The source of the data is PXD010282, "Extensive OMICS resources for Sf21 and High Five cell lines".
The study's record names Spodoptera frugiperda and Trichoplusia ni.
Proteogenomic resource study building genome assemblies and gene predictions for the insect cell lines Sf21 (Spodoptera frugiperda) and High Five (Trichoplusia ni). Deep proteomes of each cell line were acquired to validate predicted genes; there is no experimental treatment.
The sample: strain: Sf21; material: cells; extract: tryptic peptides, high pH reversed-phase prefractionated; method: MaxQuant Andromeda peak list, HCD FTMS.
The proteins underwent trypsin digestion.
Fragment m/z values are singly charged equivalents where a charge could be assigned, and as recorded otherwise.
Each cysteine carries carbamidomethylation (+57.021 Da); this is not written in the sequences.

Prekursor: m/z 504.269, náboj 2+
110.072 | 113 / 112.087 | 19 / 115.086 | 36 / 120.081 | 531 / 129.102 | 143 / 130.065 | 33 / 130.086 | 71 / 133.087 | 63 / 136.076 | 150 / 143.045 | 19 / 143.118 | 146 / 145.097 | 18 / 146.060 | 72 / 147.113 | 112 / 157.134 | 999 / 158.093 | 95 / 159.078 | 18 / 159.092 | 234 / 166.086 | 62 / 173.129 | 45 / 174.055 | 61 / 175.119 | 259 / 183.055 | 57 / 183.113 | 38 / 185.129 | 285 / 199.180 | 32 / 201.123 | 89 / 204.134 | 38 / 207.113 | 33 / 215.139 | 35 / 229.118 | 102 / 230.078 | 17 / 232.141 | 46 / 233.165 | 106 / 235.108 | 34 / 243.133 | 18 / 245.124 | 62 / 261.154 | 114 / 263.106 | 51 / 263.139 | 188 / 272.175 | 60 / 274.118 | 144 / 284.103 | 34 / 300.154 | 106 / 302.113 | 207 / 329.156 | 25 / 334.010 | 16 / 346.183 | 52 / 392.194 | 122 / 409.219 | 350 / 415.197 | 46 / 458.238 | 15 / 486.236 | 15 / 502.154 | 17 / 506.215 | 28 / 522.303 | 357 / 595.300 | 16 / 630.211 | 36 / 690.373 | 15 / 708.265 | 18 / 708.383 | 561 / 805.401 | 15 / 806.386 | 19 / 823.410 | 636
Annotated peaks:
Imm-R-NH3: 112.087
Imm-F: 120.081
a2: 157.134
y1-NH3: 158.093
Imm-W: 159.092
y1: 175.119
b2: 185.129
internal LD-CO: 201.123
internal FS-CO: 207.113
internal LD: 229.118
internal FS: 235.108
y2-NH3: 245.124
internal DW-CO: 274.118
b3: 300.154
internal DW: 302.113
y5-NH3²⁺: 346.183
y3-NH3: 392.194
y3: 409.219
internal LDW: 415.197
a4: 458.238
b4: 486.236
y4: 522.303
y5-H2O: 690.373
y5: 708.383
y6-H2O: 805.401
y6-NH3: 806.386
y6: 823.410
Best hit: ALDWIFSR
Reliability: 99%
Chemical formula: C48H70N12O12 | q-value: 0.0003 | Measured neutral mass: 1006.523 Da | Order not shown by the fragments: A1-L2, F6-S7